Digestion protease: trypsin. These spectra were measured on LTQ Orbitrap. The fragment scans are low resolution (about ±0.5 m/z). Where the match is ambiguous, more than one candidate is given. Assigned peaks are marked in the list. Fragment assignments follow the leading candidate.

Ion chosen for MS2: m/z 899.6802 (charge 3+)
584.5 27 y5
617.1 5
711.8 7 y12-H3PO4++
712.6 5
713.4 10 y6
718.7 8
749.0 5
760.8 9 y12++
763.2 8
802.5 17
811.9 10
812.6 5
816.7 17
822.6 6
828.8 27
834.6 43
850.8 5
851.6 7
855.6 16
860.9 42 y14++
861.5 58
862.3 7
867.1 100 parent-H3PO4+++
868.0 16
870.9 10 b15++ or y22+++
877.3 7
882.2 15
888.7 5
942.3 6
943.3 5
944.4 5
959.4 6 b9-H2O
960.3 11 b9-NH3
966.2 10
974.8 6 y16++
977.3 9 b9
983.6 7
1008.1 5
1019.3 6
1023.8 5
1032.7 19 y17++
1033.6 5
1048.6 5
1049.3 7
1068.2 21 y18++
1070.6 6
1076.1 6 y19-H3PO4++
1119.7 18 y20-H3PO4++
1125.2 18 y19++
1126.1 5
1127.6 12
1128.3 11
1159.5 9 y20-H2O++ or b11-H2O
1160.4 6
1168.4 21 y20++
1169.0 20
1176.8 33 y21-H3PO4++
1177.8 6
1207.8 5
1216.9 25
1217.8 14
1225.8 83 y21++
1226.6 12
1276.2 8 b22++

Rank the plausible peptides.
SC(+57.02)NSNADEVAENS(+79.97)S(+79.97)DEDEPKVLK - 0.99

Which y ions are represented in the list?
y5, y6, y12, y14, y16, y17, y18, y19, y20 and y21.